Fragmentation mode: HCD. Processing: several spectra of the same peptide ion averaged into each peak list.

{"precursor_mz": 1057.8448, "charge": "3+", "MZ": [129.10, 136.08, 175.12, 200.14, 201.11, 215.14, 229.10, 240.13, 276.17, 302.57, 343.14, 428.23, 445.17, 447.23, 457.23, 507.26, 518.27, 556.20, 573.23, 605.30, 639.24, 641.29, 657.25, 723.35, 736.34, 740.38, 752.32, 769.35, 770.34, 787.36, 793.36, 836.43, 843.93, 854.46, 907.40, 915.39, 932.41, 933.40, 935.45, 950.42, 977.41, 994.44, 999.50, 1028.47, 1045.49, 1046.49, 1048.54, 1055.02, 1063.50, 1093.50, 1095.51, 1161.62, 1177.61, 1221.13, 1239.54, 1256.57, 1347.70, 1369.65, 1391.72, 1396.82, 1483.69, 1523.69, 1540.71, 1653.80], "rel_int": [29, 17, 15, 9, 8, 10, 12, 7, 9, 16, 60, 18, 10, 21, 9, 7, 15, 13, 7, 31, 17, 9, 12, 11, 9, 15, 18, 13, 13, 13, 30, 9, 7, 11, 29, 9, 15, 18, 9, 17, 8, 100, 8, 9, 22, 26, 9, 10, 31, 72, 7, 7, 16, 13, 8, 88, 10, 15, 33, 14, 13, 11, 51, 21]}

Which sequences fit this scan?
QSDNQTIYIPMNIIGNLYVSNGMSAGNTR, very high, 99%

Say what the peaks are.
136.08 is imm Y, 175.12 is y1, 201.11 is internal PM-CO, 215.14 is internal TI, 229.10 is internal PM, 276.17 is y2, 343.14 is internal PMN, 445.17 is b4, 447.23 is y4, 518.27 is y5, 556.20 is b5-NH3, 573.23 is b5, 605.30 is y6, 657.25 is b6-NH3, 736.34 is y7, 769.35 is b7-H2O, 770.34 is b7-NH3, 787.36 is b7, 793.36 is y8, 907.40 is y9, 932.41 is b8-H2O, 933.40 is b8-NH3, 950.42 is b8, 977.41 is y10-NH3, 994.44 is y10, 1045.49 is b9-H2O, 1046.49 is b9-NH3, 1055.02 is y20²⁺, 1063.50 is b9, 1093.50 is y11, 1239.54 is y12-NH3, 1256.57 is y12, 1369.65 is y13, 1483.69 is y14, 1523.69 is y15-NH3, 1540.71 is y15, 1653.80 is y16

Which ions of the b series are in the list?
b4, b5, b7, b8 and b9.

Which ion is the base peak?
At m/z 994.44 the ion is y10, which denotes the last 10 residues (SNGMSAGNTR), charge 1+.